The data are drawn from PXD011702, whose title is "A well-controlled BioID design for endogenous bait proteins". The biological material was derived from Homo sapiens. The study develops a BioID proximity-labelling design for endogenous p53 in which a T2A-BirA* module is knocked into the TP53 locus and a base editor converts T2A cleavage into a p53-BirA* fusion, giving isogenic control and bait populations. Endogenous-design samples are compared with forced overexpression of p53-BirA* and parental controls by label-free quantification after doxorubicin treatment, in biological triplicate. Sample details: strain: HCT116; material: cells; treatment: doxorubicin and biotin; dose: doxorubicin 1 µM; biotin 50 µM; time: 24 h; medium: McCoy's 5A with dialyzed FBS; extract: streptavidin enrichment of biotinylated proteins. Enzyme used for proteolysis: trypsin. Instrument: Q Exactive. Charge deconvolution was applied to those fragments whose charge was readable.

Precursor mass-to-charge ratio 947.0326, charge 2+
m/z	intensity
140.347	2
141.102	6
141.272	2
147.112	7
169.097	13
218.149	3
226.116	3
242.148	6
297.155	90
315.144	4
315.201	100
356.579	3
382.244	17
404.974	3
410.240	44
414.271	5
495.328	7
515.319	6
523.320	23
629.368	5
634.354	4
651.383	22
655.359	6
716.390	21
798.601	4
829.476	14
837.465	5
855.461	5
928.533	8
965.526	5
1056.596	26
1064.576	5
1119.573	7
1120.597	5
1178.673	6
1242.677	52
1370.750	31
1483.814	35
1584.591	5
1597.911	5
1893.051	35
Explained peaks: [(147.112, "y1 +K"), (218.149, "y2 +A"), (315.201, "y3 +P"), (414.271, "y4 +V"), (515.319, "y5 +T"), (629.368, "y6 +N"), (716.390, "y7 +S"), (829.476, "y8 +L"), (928.533, "y9 +V"), (1056.596, "y10 +Q"), (1242.677, "y11 +W"), (1370.750, "y12 +Q"), (1483.814, "y13 +L"), (169.097, "b2 +PA"), (297.155, "b3 +Q"), (410.240, "b4 +I"), (523.320, "b5 +L"), (651.383, "b6 +Q"), (837.465, "b7 +W"), (965.526, "b8 +Q"), (1064.576, "b9 +V"), (634.354, "b6-NH3"), (141.102, "a2"), (382.244, "a4"), (495.328, "a5"), (1893.051, "prec"), (242.148, "internal QI"), (315.144, "internal QW")]
Proposed peptide: PAQILQWQVLSNTVPAK
Est. probability: 0.99
Chemical formula: C87H141N23O24 | Calculated monoisotopic mass: 1892.0520 Da | Mass error: -0.7 ppm | Matched intensity: 91% | Cleavages seen: 15 of 16 | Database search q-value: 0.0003 | Organism: Bos taurus | Observed mass: 1892.051 Da | Termini: one end was not made by the enzyme